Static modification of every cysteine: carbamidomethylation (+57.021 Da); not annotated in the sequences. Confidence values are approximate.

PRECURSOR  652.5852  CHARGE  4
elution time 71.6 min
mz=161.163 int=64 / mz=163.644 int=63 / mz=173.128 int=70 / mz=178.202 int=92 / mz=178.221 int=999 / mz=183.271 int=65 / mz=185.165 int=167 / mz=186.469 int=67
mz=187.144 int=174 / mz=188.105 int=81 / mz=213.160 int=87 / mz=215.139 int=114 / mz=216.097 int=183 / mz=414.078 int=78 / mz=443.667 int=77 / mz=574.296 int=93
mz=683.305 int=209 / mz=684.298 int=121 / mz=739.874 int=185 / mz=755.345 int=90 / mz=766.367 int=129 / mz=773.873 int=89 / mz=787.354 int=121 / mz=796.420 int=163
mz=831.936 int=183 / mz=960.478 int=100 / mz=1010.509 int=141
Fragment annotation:
188.105,a2
216.097,b2
739.874,y11++
766.367,y6
796.420,y12++
831.936,y13++
1010.509,y16++
Assignment: SQASLTTQQAIGLK(gg)HYSDFLER, probability 90%
Calculated mass: 2606.3089 Da
Mass error: +1.1 ppm
Explained intensity: 27%
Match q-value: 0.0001
From protein: DNA polymerase lambda (POLL, Q9UGP5)
Position in protein: 365-386
Organism: Homo sapiens
Observed mass: 2606.312 Da
Stretches of unproven order: S1-Q2, A3-T6, T7-Q9, G12-Y16, S17-R22

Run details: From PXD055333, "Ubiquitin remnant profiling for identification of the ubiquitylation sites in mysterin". The origin of the sample is Homo sapiens. The sample: strain: HEK293T; material: cells; genotype: mysterin RING finger mutant (H4014N) overexpression; extract: K-ε-GG ubiquitin remnant peptide enrichment. Digestion enzyme: trypsin. Instrument: Orbitrap Fusion Lumos; fragmentation: HCD.